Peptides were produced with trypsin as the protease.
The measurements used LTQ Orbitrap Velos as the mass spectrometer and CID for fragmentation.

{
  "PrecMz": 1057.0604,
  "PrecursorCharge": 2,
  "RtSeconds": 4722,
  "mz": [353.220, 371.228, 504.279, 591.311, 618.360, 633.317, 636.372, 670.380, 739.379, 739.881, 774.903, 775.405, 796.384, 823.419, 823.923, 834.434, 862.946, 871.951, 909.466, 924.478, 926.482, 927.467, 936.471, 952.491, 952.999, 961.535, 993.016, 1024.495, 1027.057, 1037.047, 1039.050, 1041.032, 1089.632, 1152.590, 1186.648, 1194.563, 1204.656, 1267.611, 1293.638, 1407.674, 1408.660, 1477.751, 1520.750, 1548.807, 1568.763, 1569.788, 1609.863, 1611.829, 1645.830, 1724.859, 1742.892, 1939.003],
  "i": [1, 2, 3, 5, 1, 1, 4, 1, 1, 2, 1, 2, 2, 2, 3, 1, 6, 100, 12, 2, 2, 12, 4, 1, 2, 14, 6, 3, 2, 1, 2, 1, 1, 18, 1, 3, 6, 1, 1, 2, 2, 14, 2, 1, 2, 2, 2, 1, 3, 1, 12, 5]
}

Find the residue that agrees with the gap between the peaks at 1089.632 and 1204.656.
Taking the difference yields 115.024, in agreement with aspartate (D), residue mass 115.027.

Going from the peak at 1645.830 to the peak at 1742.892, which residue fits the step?
A gap of 97.062 fits proline (P), residue mass 97.053.

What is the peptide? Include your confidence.
KLEPPAPLDKDLYELTDR (99%)

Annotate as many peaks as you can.
y15²⁺ at 871.951, y9 at 1152.590, y12 at 1477.751, b9 at 961.535, y7 at 909.466, y16-H2O²⁺ at 927.467, y15 at 1742.892, y17²⁺ at 993.016, b11 at 1204.656, y15-H2O²⁺ at 862.946, b17 at 1939.003, internal PPAPLD at 591.311, y16²⁺ at 936.471, b6 at 636.372, y14²⁺ M+1 at 823.923, y14 at 1645.830, y8 at 1024.495, y4 at 504.279, y14²⁺ at 823.419, y6 at 796.384, b3 at 371.228, y13²⁺ M+1 at 775.405, b10 at 1089.632, b11-H2O at 1186.648, y10 at 1267.611, b6-H2O at 618.360, b3-H2O at 353.220, y5 at 633.317, y13²⁺ at 774.903, y12²⁺ at 739.379